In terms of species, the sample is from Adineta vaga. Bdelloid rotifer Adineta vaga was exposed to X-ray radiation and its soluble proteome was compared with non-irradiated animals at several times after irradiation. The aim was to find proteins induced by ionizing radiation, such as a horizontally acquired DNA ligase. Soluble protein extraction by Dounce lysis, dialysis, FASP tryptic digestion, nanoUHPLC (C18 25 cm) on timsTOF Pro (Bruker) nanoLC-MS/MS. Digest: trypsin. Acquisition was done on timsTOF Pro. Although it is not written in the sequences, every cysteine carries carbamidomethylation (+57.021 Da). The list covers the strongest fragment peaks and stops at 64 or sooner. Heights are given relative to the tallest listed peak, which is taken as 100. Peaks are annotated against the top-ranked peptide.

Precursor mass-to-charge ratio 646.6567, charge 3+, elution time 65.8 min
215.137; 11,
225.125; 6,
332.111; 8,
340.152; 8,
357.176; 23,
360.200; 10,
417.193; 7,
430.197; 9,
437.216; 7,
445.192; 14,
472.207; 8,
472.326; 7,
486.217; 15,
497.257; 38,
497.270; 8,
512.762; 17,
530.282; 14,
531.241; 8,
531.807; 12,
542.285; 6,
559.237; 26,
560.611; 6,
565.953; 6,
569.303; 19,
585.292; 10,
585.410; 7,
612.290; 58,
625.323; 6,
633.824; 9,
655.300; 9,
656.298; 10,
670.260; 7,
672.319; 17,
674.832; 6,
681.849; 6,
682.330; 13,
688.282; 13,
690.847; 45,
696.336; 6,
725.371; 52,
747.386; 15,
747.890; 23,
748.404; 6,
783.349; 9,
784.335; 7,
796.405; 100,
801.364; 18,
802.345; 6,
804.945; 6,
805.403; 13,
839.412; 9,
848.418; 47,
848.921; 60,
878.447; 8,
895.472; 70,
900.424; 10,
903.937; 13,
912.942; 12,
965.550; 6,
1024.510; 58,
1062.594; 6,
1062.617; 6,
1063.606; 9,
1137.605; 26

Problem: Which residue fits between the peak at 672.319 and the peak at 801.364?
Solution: Gap: 129.045 | Match: glutamate (E) | Residue mass: 129.043

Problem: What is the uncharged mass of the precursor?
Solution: 1936.948 Da. Working: subtract the proton mass 1.00728 from the m/z, then multiply by 3.

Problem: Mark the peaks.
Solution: 215.137 = a2; 225.125 = b2-H2O; 332.111 = ESD internal; 357.176 = INE internal; 360.200 = y3; 437.216 = ALDH internal; 445.192 = b4; 472.207 = DINE internal; 486.217 = NELE internal; 497.257 = y4; 512.762 = y9^2; 569.303 = y10^2; 612.290 = y5; 633.824 = y11^2; 655.300 = b6-NH3; 672.319 = b6; 681.849 = y12-H2O^2; 682.330 = y12-NH3^2; 690.847 = y12^2; 725.371 = y6; 747.386 = y13^2; 747.890 = y13^2 13C; 783.349 = b7-H2O; 784.335 = b7-NH3; 796.405 = y7; 801.364 = b7; 839.412 = y15-H2O^2; 848.418 = y15^2; 848.921 = y15^2 13C; 878.447 = y8-NH3; 895.472 = y8; 903.937 = y16-H2O^2; 912.942 = y16^2; 1024.510 = y9; 1137.605 = y10

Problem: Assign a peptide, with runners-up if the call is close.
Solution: LESDINELEVALDHANR [firm]

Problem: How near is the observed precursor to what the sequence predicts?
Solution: The expected m/z is 646.6570, making the error -0.4 ppm.

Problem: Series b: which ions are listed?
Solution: b4, b6 and b7.

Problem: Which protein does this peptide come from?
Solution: Myosin heavy chain (EDS130_LOCUS17796, A0A814KYG7, Adineta ricciae), residues 1968 to 1984; it is shared, with other genes numbering 21.

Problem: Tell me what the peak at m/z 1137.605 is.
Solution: At m/z 1137.605: y10, corresponding to the last 10 residues (LEVALDHANR), charge 1+.